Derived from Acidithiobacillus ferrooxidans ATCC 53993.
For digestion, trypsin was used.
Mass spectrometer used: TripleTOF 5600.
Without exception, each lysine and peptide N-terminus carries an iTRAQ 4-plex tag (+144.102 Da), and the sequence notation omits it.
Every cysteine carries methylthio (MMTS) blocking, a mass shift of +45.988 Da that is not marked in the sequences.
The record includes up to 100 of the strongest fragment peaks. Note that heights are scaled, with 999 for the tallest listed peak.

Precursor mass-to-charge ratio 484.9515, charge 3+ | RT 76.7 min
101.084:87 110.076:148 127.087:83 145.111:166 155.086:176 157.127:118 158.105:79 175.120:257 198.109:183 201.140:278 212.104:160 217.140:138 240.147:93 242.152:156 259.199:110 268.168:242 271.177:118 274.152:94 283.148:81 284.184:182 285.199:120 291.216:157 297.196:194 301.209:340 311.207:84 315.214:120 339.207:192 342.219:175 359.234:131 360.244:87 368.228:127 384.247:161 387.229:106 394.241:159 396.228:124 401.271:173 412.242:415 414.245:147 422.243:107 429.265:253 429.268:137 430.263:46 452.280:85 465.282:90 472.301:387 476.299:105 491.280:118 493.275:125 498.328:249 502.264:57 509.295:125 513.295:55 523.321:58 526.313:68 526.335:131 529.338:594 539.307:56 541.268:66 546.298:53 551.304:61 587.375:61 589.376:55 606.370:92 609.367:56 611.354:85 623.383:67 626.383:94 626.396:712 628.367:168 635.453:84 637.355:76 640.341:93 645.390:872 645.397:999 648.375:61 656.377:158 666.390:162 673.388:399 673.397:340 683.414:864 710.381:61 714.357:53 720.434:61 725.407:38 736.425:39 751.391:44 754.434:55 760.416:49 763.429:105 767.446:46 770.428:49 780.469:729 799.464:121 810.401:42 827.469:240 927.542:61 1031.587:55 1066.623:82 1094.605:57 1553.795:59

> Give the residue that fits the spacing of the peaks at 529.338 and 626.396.
The gap is 97.058, which matches proline (P), residue mass 97.053.

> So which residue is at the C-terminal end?
R = arginine.

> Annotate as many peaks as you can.
175.120 → y1
212.104 → GPG internal
271.177 → y2-17
301.209 → b1
342.219 → y7^2+
359.234 → y3
401.271 → a2
412.242 → b2-17
429.268 → b2
491.280 → b8^2+
493.275 → PGPGLA internal
498.328 → a3
509.295 → b3-17
526.313 → b3
529.338 → y5
539.307 → b9-17^2+
609.367 → y6-17
626.396 → y6
645.390 → a4
666.390 → y7-17
673.388 → b4
683.414 → y7
770.428 → b5
780.469 → y8
799.464 → a6
827.469 → b6
927.542 → y9
1066.623 → a9
1094.605 → b9

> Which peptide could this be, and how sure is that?
- RQPFPGPGLAIR 0.99

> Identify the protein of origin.
GMP synthase [glutamine-hydrolyzing] (guaA, A0A2W1KGP0), residues 389 to 400.